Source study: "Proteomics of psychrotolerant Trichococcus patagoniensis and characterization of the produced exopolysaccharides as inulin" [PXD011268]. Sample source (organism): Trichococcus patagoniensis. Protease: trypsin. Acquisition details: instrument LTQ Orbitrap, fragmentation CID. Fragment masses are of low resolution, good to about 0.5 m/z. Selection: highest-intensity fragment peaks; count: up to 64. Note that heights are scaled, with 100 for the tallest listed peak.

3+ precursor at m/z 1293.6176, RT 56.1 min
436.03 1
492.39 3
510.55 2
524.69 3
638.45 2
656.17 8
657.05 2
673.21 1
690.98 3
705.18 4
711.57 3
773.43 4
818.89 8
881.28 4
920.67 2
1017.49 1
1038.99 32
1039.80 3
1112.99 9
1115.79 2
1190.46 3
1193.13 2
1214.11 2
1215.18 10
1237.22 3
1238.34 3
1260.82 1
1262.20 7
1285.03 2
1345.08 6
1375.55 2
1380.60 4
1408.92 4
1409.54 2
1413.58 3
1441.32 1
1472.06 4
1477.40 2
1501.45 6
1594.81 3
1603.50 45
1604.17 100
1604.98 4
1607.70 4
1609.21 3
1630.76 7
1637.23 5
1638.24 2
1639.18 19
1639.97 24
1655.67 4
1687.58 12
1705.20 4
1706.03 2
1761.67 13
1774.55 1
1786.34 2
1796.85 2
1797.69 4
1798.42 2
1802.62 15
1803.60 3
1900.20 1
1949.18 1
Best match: ATIANMAPEYGATC[Carbamidomethyl]GFFPVDDEVLNYLTLTGRDEK
Confidence in the match: probable
Chemical formula: C171H260N42O57S2 | Theoretical neutral mass: 3877.8179 Da | Backbone bonds with an ion: 8 of 34 | Source protein: Aconitate hydratase (C8U37_101223, A0A2T5IRD3) | Taxon: Trichococcus patagoniensis
Assignments:
ion	m/z
y28²⁺	1604.17
y18²⁺	1038.99
y29²⁺	1639.18
b17	1802.62
y31²⁺	1761.67
y19²⁺	1112.99
b7-NH3	656.17
y23²⁺	1345.08
b16	1655.67
b9-H2O	881.28
y24²⁺	1380.60
y6	705.18
y28-H2O²⁺	1594.81
b12	1190.46
b17 13C	1803.60
b7-NH3 13C	657.05
b7	673.21